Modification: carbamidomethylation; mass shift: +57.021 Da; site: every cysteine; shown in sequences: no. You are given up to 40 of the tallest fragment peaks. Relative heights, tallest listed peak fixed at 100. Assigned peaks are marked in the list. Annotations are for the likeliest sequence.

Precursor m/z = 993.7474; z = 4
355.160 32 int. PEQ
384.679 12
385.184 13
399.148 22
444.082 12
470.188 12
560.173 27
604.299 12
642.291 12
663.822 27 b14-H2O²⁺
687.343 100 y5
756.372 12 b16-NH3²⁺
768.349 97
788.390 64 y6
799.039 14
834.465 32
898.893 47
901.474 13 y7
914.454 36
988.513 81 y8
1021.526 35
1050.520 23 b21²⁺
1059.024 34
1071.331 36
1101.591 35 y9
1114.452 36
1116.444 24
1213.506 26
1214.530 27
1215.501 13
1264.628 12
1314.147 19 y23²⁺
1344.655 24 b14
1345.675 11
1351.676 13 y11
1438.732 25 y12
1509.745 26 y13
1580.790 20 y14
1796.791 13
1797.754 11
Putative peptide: ADSSPVKAGVETTTPSKQSNNKYAASSYLSLTPEQWK via the M+1 peak (strong)
Mods: none
Share of listed intensity explained: 45%
Residues the ladder does not order: A1-T14, P15-N21, K22-Y23, S27-Y28, P33-K37

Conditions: The material is from Homo sapiens. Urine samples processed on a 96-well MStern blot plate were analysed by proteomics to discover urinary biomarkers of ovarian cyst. Conditions of this sample: material: urine; method: MStern blot, Q Exactive, 75 min gradient, DDA. The enzyme used for digestion was trypsin. Which fragmentation method? HCD.